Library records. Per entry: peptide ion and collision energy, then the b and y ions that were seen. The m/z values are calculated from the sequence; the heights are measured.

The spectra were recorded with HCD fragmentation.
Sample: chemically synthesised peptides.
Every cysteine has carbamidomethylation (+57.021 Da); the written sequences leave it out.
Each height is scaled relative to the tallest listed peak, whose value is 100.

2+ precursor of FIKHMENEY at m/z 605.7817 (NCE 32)
1063.488 (7) <y8>
1029.482 (16) <b8>
950.404 (54) <y7>
900.440 (27) <b7>
822.309 (23) <y6>
786.397 (43) <b6>
685.250 (4) <y5>
657.354 (31) <b5>
532.247 (6) <y8^2>
526.314 (15) <b4>
515.245 (50) <b8^2>
475.705 (4) <y7^2>
450.723 (35) <b7^2>
425.167 (6) <y3>
393.702 (18) <b6^2>
389.255 (4) <b3>
329.181 (2) <b5^2>
311.124 (7) <y2>
263.660 (1) <b4^2>
261.160 (27) <b2>
182.081 (100) <y1>

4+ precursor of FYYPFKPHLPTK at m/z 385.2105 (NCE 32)
967.572 (8) <y8>
820.504 (13) <y7>
692.409 (59) <y6>
614.348 (3) <y10^2>
595.356 (9) <y5>
571.255 (1) <b4>
532.816 (48) <y9^2>
484.290 (7) <y8^2>
474.202 (4) <b3>
458.297 (21) <y4>
410.756 (9) <y7^2>
409.901 (2) <y10^3>
360.848 (1) <b8^3>
355.547 (27) <y9^3>
346.708 (15) <y6^2>
345.213 (100) <y3>
311.139 (38) <b2>
298.182 (3) <y5^2>
248.160 (37) <y2>
229.652 (3) <y4^2>
173.110 (11) <y3^2>
147.113 (27) <y1>

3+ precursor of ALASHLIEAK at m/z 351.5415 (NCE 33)
868.489 (2) <y8>
797.452 (6) <y7>
710.420 (10) <y6>
573.361 (48) <y5>
460.277 (39) <y4>
434.748 (15) <y8^2>
399.229 (31) <y7^2>
355.713 (61) <y6^2>
347.193 (25) <y3>
218.150 (100) <y2>
185.128 (23) <b2>
147.113 (68) <y1>

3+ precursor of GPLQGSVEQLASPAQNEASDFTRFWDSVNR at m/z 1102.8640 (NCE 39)
1456.184 (7) <y26^2>
1384.157 (3) <y24^2>
1334.623 (5) <y23^2>
1327.654 (4) <y10>
1270.102 (5) <y22^2>
1206.072 (6) <y21^2>
1149.530 (12) <y20^2>
1114.012 (9) <y19^2>
1070.496 (11) <y18^2>
986.451 (3) <y16^2>
923.437 (12) <y7>
922.422 (3) <y15^2>
865.400 (2) <y14^2>
800.879 (7) <y13^2>
776.369 (6) <y6>
765.360 (3) <y12^2>
721.844 (2) <y11^2>
664.331 (17) <y10^2>
590.289 (7) <y5>
475.262 (100) <y4>
453.246 (2) <b5>
396.224 (9) <b4>
388.230 (3) <y3>
289.162 (6) <y2>
268.166 (18) <b3>
175.119 (28) <y1>
159.092 (5) <imm. W>
155.081 (38) <b2>

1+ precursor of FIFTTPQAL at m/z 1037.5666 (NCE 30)
906.472 (1) <b8>
610.324 (3) <b5>
529.298 (10) <y5>
509.276 (4) <b4>
428.250 (100) <y4>
408.228 (8) <b3>
331.198 (7) <y3>
261.160 (27) <b2>
132.102 (2) <y1>

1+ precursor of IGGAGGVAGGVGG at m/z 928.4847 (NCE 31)
853.453 (12) <b12>
815.401 (11) <y12>
796.431 (72) <b11>
758.379 (14) <y11>
701.358 (5) <y10>
697.363 (67) <b10>
640.341 (29) <b9>
630.321 (17) <y9>
583.320 (65) <b8>
573.299 (11) <y8>
516.278 (16) <y7>
512.283 (100) <b7>
417.209 (43) <y6>
413.214 (56) <b6>
356.193 (18) <b5>
346.172 (17) <y5>
299.171 (17) <b4>
289.151 (6) <y4>
232.129 (8) <y3>
228.134 (13) <b3>
171.113 (2) <b2>

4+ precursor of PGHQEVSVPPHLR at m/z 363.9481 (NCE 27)
834.410 (1) <b8>
805.468 (5) <y7>
735.342 (7) <b7>
648.310 (2) <b6>
619.367 (62) <y5>
549.242 (14) <b5>
522.315 (64) <y4>
425.262 (30) <y3>
420.199 (8) <b4>
417.709 (2) <b8^2>
403.238 (2) <y7^2>
368.175 (11) <b7^2>
324.659 (7) <b6^2>
310.187 (100) <y5^2>
292.140 (16) <b3>
288.203 (16) <y2>
275.124 (28) <b5^2>
261.661 (13) <y4^2>
213.135 (5) <y3^2>
210.603 (7) <b4^2>
175.119 (12) <y1>

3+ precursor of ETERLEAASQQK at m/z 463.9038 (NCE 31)
829.405 (7) <b7>
761.379 (7) <y7>
632.336 (93) <y6>
630.831 (24) <y11^2>
580.307 (39) <y10^2>
561.299 (80) <y5>
515.786 (7) <y9^2>
490.262 (100) <y4>
403.230 (13) <y3>
275.171 (30) <y2>
147.113 (24) <y1>

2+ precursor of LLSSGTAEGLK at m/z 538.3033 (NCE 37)
962.515 (12) <y10>
849.431 (100) <y9>
762.399 (23) <y8>
675.367 (21) <y7>
618.346 (7) <y6>
517.298 (13) <y5>
446.261 (17) <y4>
317.218 (34) <y3>
314.207 (3) <b3>
260.197 (4) <y2>
227.175 (31) <b2>
147.113 (10) <y1>

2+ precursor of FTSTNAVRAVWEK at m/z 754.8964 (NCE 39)
1362.680 (16) <b12>
1361.717 (16) <y12>
1260.670 (74) <y11>
1233.637 (17) <b11>
1173.637 (30) <y10>
1072.590 (43) <y9>
1047.558 (32) <b10>
958.547 (34) <y8>
948.490 (25) <b9>
887.510 (23) <y7>
877.453 (18) <b8>
788.441 (20) <y6>
681.362 (10) <y12^2>
632.340 (7) <y5>
587.322 (5) <y10^2>
561.303 (8) <y4>
474.749 (6) <b9^2>
462.235 (37) <y3>
276.155 (32) <y2>
249.123 (41) <b2>
147.113 (100) <y1>

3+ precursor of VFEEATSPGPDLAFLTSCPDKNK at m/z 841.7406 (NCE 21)
1139.039 (17) <y21^2>
1074.518 (19) <y20^2>
1009.996 (25) <y19^2>
974.478 (43) <y18^2>
923.954 (39) <y17^2>
880.438 (100) <y16^2>
831.911 (5) <y15^2>
803.401 (3) <y14^2>
764.346 (6) <b7>
677.314 (5) <b6>
576.266 (10) <b5>
505.229 (8) <b4>
376.187 (9) <b3>
247.144 (16) <b2>

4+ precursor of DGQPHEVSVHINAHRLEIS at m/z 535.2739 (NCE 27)
939.501 (3) <y8>
919.487 (1) <y16^2>
870.961 (1) <y15^2>
825.458 (1) <y7>
802.431 (8) <y14^2>
754.421 (2) <y6>
737.910 (3) <y13^2>
688.376 (5) <y12^2>
678.349 (23) <b18^3>
675.020 (7) <y18^3>
656.013 (2) <y17^3>
640.654 (24) <b17^3>
617.362 (2) <y5>
613.327 (100) <y16^3>
595.325 (8) <y10^2>
580.976 (13) <y15^3>
543.752 (3) <b10^2>
492.276 (2) <y13^3>
459.253 (2) <y12^3>
430.242 (3) <y11^3>
397.219 (3) <y10^3>
301.114 (8) <b3>
219.134 (3) <y2>
173.056 (8) <b2>
110.071 (3) <imm. H>
106.050 (17) <y1>